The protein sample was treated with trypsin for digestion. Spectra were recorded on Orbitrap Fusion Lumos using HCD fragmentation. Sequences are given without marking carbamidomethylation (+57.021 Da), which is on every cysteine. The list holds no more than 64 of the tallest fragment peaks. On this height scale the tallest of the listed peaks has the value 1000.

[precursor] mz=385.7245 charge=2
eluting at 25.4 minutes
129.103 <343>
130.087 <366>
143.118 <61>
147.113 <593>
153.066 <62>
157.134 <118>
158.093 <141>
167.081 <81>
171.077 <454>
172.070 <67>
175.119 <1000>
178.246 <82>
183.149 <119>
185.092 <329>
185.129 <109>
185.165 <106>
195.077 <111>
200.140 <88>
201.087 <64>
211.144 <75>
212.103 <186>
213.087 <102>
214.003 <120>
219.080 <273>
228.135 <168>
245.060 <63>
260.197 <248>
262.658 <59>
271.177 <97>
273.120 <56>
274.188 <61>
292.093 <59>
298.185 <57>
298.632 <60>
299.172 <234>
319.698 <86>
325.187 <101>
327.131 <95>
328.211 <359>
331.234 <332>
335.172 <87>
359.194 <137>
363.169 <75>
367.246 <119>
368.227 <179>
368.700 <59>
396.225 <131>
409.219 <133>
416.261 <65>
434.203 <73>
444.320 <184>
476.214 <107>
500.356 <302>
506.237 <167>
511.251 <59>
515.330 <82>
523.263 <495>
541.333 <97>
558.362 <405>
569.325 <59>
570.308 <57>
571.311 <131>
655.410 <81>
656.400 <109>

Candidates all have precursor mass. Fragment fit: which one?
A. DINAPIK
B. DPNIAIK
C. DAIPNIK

B fits best. Matched b and y ions by option: 5 for A, 10 for B and 5 for C.

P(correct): 0.99
Fragment annotation: y1-H2O at 129.10; y1-NH3 at 130.09; y1 at 147.11; a2 at 185.09; b2-H2O at 195.08; b2 at 213.09; y2 at 260.20; internal-NIA at 299.17; y6-NH3(2+) at 319.70; internal-PNI at 325.19; b3 at 327.13; y6(2+) at 328.21; y3 at 331.23; internal-PNIA at 396.23; y4 at 444.32; b5 at 511.25; y5-NH3 at 541.33; y5 at 558.36; y6 at 655.41